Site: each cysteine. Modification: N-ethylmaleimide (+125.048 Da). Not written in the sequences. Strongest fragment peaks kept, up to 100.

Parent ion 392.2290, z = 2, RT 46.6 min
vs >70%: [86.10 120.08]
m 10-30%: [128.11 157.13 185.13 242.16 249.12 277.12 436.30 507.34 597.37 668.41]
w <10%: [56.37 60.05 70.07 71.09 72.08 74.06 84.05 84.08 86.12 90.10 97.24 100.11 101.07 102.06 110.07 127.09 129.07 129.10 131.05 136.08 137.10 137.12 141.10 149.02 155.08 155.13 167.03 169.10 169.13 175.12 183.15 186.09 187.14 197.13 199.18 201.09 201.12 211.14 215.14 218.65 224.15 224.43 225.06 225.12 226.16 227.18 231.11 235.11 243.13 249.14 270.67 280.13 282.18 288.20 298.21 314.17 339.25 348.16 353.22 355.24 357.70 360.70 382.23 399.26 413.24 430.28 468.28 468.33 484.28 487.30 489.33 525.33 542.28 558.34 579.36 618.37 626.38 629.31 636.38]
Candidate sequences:
#1 FEAPLAK[Label:13C(6)15N(2)] - 99%
Precursor error: +2.1 ppm; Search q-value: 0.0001; Protein match: LD08195p (Unc-76, Q9W525); Organism: Drosophila melanogaster; Residues whose order the peaks leave open: none
Fragment ions:
ion	m/z
y1	155.13
y2	226.16
y3	339.25
y4	436.30
y4 2+	218.65
y5	507.34
y6	636.38
b2	277.12
b3	348.16
y1-H2O	137.12
y6-H2O	618.37
a2	249.12
internal AP-CO	141.10
internal LA-CO	157.13
internal AP	169.10
internal PL-CO	183.15
internal LA	185.13
internal EA	201.09
internal PL	211.14
internal APL	282.18
internal APLA	353.22
immonium P	70.07
immonium E-H2O	84.05
immonium L/I	86.10
immonium E	102.06
immonium F	120.08

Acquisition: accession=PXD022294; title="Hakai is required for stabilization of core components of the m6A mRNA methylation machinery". The sample was prepared from Drosophila melanogaster. Recorded for this sample: strain: S2R+; material: cells; silac mix: Hakai knockdown (heavy) vs lacZ control knockdown (light), forward. Digest: trypsin. The mass spectrometer used was Q Exactive Plus, with HCD as the fragmentation method.